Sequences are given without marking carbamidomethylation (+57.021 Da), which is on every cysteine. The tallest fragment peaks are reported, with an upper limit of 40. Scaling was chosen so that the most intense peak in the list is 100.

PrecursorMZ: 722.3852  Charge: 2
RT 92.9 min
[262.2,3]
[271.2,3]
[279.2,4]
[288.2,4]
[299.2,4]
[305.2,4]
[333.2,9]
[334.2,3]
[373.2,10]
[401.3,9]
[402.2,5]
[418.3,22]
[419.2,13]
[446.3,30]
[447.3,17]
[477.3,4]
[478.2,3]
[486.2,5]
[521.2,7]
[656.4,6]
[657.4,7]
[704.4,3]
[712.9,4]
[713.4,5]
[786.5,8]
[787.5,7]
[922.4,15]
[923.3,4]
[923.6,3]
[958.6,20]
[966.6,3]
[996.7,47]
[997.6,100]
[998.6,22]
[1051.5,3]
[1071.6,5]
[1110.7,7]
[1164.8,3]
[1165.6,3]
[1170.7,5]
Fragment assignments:
958.6,y9+
1071.6,y10+ +L
1170.7,y11+ +V
373.2,b3+ +LCV
486.2,b4+ +L
966.6,b9-H2O+
713.4,precursor-H2O++
Leading candidate: LCVLPAMAQIEAK
Reliability: 0.90
PTMs: only the fixed ones | Theoretical neutral mass: 1442.7625 Da | Intensity explained: 12% | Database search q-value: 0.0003 | Protein match: Adenylosuccinate lyase (AB1Y20_004926, A0AB34IXG3) | Location: 144-156

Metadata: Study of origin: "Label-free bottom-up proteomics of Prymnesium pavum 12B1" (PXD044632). Sample source (organism): Prymnesium parvum. Sample details: strain: 12B1; material: lyophilized cell pellet; extract: tryptic peptides (urea/SDS lysate). Protein cleavage by trypsin. Data were collected with CID fragmentation on Orbitrap Fusion. Fragments were measured at unit resolution, so match them within 0.5 m/z.